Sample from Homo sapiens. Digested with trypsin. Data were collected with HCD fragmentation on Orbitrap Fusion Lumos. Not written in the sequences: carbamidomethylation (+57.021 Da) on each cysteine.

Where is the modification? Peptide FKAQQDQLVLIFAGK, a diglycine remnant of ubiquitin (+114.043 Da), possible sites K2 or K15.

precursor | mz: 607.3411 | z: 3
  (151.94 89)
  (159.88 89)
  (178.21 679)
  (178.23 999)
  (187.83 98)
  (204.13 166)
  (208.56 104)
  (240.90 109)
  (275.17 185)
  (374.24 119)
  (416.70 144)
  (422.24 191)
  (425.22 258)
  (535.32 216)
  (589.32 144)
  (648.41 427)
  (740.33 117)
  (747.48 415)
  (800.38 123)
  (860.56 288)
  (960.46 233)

Assigned site K2: FK[GG]AQQDQLVLIFAGK. Modification at K2 explains y6 at 648.41, y7 at 747.48 and y8 at 860.56; modification at K15 does not.

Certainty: 0.99
Identified fragments: y2 (204.13), y3 (275.17), y7^2 (374.24), b6^2 (416.70), y4 (422.24), y5 (535.32), y6 (648.41), y7 (747.48), y8 (860.56), b7 (960.46)